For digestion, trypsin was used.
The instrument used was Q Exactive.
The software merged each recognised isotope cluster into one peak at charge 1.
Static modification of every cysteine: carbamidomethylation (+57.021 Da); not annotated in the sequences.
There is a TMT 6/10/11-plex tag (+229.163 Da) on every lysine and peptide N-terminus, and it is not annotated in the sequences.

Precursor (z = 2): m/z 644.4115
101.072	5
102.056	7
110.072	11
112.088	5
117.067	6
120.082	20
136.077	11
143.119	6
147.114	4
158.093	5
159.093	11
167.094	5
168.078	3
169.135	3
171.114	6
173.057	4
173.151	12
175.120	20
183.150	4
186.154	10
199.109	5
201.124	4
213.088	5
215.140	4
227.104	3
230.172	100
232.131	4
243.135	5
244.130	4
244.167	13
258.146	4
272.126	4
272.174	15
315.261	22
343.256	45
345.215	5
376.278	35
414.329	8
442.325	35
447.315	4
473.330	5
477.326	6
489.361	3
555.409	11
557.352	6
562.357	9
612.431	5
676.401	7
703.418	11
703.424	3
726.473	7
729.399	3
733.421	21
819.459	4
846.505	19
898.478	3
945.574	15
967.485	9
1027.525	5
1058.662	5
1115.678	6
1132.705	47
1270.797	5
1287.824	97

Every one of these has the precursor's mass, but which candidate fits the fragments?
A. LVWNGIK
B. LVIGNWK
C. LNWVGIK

B, sequence LVIGNWK. Matched b and y ions per candidate: 6 for A, 11 for B and 4 for C.

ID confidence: 99%
Matched peaks:
159.093  immonium W
230.172  tag ion
315.261  a1
343.256  b1
376.278  y1
414.329  a2
442.325  b2
555.409  b3
562.357  y2
612.431  b4
676.401  y3
726.473  b5
733.421  y4
846.505  y5
945.574  y6
1287.824  precursor